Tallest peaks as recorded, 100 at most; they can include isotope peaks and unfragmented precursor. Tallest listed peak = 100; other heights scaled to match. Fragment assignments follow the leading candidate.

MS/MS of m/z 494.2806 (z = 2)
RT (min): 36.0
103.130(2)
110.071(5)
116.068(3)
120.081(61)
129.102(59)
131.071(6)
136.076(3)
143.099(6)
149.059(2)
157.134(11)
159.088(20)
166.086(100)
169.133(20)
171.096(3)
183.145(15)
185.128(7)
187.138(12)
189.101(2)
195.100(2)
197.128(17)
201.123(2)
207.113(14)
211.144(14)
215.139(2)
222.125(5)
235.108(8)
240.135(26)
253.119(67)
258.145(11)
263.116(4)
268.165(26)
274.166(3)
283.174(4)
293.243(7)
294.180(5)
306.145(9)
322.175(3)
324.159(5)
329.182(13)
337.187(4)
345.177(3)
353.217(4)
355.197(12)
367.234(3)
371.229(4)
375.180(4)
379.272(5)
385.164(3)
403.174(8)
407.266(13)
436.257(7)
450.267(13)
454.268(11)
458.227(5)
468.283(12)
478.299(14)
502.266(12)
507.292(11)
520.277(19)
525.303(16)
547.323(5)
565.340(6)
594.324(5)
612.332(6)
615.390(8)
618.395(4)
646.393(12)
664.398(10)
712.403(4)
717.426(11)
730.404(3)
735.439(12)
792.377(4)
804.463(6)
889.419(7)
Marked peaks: 240.14 b2-H2O, 258.15 b2, 353.22 b3-H2O, 371.23 b3, 450.27 b4-H2O, 468.28 b4, 502.27 y5-H2O, 520.28 y5, 594.32 b6-H2O, 612.33 b6, 712.40 y7-H2O, 730.40 y7
Proposed peptide: KEIPSGLLM
How sure: 90%
PTMs: none
Theoretical neutral mass: 986.5471 Da
Precursor error: -0.4 ppm
Bonds covered: 4 of 8
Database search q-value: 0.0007

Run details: For digestion, trypsin was used.